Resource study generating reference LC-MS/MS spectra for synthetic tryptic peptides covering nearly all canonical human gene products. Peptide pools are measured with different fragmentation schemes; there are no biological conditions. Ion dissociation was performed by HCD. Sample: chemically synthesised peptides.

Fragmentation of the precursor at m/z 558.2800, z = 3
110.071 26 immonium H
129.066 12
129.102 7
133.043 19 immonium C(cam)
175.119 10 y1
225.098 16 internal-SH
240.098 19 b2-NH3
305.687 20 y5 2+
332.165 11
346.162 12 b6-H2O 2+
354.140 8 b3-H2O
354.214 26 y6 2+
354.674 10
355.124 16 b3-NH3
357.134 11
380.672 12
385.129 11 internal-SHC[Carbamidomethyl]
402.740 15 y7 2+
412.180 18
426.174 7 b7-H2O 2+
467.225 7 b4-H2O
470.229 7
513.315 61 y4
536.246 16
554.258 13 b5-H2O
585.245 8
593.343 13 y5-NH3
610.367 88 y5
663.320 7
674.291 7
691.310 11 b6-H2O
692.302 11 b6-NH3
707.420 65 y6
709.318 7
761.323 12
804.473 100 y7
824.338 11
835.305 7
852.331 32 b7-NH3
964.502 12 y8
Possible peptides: {"QQDLSHC[Carbamidomethyl]PPPPQLR": "90%"}
Modified residues: carbamidomethylation on C7
Chemical formula: C71H113N23O22S
Calculated monoisotopic mass: 1671.8151 Da
Share of listed intensity explained: 79%
Bond coverage: 6 of 13
Order not shown by the fragments: Q1-H6, P11-L13